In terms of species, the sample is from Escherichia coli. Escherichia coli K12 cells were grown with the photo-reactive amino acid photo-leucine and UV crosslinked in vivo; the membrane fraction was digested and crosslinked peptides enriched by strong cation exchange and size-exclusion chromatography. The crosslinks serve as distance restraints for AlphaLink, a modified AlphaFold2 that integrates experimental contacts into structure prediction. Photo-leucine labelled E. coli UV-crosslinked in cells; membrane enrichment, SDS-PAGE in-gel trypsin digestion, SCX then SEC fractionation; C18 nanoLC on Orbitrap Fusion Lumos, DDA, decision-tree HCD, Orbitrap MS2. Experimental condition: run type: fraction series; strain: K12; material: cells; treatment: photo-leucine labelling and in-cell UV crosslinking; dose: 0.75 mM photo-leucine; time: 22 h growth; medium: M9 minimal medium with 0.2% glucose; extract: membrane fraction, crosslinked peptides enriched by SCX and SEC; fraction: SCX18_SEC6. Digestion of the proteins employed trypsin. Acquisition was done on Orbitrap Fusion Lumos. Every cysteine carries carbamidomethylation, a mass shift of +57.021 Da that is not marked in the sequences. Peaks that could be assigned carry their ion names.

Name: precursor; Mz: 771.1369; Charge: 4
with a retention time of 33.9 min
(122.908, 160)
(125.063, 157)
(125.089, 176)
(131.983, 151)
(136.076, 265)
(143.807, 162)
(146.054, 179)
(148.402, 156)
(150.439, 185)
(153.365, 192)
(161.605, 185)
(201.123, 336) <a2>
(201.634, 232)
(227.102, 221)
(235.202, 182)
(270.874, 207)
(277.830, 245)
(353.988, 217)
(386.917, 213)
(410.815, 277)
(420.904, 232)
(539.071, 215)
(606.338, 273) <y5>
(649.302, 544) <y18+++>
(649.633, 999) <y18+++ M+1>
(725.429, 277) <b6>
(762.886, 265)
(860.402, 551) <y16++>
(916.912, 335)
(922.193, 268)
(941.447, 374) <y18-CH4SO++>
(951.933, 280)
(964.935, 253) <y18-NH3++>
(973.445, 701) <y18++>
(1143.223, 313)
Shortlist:
  EVLNRIPGVSAPENNGTGSHDLAM[Oxidation]NFGIR (60%)
  none of these (40%)